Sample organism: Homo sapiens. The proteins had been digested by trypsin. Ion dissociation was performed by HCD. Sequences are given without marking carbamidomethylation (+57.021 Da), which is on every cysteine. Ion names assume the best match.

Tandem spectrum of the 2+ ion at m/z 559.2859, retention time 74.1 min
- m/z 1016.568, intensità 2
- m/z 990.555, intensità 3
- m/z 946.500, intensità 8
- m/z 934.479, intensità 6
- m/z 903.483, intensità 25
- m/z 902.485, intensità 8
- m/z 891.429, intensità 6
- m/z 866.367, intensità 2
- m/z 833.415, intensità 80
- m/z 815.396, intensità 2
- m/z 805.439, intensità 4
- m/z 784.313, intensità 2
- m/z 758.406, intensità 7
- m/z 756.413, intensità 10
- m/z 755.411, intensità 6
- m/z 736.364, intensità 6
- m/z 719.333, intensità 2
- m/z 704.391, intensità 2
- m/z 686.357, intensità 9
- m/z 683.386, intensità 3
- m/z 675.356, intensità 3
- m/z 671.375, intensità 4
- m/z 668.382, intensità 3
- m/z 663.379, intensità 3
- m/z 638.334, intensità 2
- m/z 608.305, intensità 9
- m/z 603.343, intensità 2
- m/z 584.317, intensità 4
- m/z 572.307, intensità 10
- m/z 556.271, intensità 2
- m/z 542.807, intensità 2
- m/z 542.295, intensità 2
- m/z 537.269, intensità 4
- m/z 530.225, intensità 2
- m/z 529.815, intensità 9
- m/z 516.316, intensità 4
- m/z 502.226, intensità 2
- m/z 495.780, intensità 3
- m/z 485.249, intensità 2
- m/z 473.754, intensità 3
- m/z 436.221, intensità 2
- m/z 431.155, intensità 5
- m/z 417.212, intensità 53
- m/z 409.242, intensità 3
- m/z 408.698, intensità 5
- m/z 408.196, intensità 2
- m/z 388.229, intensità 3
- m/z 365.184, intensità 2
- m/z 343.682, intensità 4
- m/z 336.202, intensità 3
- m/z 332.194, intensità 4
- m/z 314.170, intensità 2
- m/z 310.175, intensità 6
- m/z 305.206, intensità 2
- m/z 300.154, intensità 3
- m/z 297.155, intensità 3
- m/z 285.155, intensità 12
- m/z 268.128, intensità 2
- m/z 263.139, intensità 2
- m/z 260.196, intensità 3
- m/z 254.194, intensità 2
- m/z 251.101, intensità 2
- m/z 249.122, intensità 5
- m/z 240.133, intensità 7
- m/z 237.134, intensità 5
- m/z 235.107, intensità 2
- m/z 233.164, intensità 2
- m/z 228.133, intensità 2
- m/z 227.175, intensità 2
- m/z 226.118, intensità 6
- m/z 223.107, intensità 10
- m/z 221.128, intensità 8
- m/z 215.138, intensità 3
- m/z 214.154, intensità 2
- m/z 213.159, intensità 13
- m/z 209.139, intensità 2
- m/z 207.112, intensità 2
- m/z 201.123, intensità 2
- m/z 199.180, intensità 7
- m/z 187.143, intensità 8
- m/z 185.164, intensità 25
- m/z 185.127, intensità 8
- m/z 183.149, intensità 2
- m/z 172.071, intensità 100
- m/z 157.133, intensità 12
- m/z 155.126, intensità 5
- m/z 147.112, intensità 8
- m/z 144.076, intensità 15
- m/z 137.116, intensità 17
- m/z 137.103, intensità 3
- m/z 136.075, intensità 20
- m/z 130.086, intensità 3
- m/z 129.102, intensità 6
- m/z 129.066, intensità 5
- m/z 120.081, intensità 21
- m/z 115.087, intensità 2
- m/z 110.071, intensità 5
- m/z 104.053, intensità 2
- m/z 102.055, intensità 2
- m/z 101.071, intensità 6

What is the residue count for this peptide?
The peptide has 10 residues.

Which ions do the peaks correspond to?
y1 at 147.112, y3 at 365.184, y4 at 436.221, y5 at 537.269, y6 at 608.305, y7 at 736.364, y8 at 833.415, y8++ at 417.212, y9 at 946.500, y9++ at 473.754, b1 at 172.071, b2 at 285.155, y1-H2O at 129.102, y1-NH3 at 130.086, y7-NH3 at 719.333, y8-NH3++ at 408.698, b2-NH3 at 268.128, a1 at 144.076, PQ internal at 226.118, PQA internal at 297.155, PQATAS internal at 556.271, imm(Q) at 101.071, imm(M) at 104.053

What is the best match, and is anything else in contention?
(+43.01)-QIPQATASMK, probability 99%

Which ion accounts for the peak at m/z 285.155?
The ion at m/z 285.155 is b2, corresponding to the first 2 residues (QI), charge 1+.

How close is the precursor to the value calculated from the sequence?
Error in ppm: -2.2 (calculated m/z 559.2871).